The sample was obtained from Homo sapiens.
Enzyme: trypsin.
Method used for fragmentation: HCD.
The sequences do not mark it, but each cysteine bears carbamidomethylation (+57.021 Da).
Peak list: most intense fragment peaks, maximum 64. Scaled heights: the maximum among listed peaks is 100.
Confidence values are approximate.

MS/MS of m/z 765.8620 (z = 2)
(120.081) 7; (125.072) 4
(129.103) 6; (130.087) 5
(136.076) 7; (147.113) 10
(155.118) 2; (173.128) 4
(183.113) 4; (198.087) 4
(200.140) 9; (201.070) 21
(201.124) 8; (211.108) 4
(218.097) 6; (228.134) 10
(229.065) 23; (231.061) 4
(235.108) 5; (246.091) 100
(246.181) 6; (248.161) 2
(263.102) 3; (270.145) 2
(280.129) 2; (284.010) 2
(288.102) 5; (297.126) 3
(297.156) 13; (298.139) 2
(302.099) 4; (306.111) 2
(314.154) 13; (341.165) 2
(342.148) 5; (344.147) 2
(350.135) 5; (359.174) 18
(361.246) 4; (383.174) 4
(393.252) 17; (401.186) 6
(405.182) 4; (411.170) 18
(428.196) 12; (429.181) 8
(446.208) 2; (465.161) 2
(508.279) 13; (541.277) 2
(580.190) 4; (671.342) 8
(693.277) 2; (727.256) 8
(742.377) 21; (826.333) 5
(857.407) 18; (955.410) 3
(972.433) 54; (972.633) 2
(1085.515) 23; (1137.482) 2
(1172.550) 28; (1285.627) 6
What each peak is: 147.113: y1 | 246.181: y2 | 393.252: y3 | 508.279: y4 | 671.342: y5 | 742.377: y6 | 857.407: y7 | 972.433: y8 | 1085.515: y9 | 1172.550: y10 | 1285.627: y11 | 246.091: b2 | 359.174: b3 | 446.208: b4 | 129.103: y1-H2O | 130.087: y1-NH3 | 955.410: y8-NH3 | 229.065: b2-NH3 | 341.165: b3-H2O | 342.148: b3-NH3 | 428.196: b4-H2O | 429.181: b4-NH3 | 541.277: b5-H2O | 218.097: a2 | 173.128: internal LS-CO | 183.113: internal LS-H2O | 200.140: internal NL-CO | 201.124: internal LS | 228.134: internal NL | 231.061: internal N(deam)D | 235.108: internal AY | 263.102: internal DF | 302.099: internal N(deam)DA | 344.147: internal LN(deam)D | 350.135: internal DAY | 465.161: internal N(deam)DAY | 120.081: imm(F) | 136.076: imm(Y)
Candidate: MNLSLN(deam)DAYDFVK (confidence 99%)
Monoisotopic mass: 1529.7072 Da
Precursor error: +1.5 ppm
Backbone bonds with an ion: 11 of 12
Neutral mass: 1529.709 Da